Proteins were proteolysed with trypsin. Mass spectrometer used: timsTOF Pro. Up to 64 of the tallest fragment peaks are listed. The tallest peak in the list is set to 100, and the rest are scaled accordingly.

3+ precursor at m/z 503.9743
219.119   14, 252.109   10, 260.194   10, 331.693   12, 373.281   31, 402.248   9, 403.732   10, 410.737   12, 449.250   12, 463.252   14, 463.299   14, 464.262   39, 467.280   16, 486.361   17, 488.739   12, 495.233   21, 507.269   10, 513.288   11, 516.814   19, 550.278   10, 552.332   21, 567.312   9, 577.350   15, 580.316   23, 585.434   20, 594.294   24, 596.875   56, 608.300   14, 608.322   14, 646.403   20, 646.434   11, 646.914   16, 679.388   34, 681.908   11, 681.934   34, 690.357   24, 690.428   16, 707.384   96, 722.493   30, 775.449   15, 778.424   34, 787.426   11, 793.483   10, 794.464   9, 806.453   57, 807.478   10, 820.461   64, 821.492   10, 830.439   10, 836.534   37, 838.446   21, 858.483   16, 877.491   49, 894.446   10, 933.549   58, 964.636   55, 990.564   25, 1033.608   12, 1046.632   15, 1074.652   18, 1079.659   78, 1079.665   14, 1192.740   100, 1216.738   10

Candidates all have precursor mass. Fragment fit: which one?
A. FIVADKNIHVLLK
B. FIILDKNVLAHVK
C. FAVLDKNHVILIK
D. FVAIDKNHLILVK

Option C, FAVLDKNHVILIK. Matching the b and y ions to the spectrum gives 7 for A, 1 for B, 13 for C and 9 for D.

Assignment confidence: 0.99
What each peak is:
- 260.194: y2
- 373.281: y3
- 463.252: b8++
- 464.262: int. NHVI
- 486.361: y4
- 495.233: int. DKNH
- 585.434: y5
- 596.875: y10++
- 646.403: y11++
- 681.934: y12++
- 722.493: y6
- 836.534: y7
- 964.636: y8
- 1079.659: y9
- 1192.740: y10